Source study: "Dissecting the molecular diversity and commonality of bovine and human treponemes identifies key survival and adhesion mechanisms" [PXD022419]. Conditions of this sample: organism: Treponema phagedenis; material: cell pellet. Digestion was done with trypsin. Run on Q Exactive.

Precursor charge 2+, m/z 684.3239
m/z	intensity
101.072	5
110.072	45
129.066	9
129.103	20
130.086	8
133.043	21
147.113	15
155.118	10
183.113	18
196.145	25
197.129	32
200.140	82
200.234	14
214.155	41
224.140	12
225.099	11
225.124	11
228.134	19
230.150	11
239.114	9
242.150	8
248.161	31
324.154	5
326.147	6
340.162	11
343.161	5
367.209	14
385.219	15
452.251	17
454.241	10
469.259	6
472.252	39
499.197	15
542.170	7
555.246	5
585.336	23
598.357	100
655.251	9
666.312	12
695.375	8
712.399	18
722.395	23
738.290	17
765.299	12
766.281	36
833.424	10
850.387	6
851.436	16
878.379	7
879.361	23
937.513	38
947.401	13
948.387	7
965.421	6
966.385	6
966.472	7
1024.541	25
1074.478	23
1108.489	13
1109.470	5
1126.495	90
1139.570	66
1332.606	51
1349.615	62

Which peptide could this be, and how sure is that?
* QLC(+57.02)DEHLSHTK (prob. 0.99)

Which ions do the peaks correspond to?
147.113 → y1
248.161 → y2
385.219 → y3
472.252 → y4
585.336 → y5
722.395 → y6
851.436 → y7
966.472 → y8
1126.495 → y9
242.150 → b2
129.103 → y1-18
130.086 → y1-17
230.150 → y2-18
367.209 → y3-18
454.241 → y4-18
833.424 → y7-18
1108.489 → y9-18
1109.470 → y9-17
224.140 → b2-18
225.124 → b2-17
499.197 → b4-18
765.299 → b6-18
766.281 → b6-17
878.379 → b7-18
879.361 → b7-17
965.421 → b8-18
101.072 → a1
214.155 → a2
225.099 → int. SH
239.114 → int. HT
326.147 → int. SHT
542.170 → int. C(+57.02)DEH
110.072 → H immonium
133.043 → C(cam) immonium
Likely also present: NIDSPQNPPEKK/2 at m/z 683.85, with b2 228.134, b3 343.161, y5 598.357, y6 712.399, y8 937.513, y9 1024.541, y10 1139.570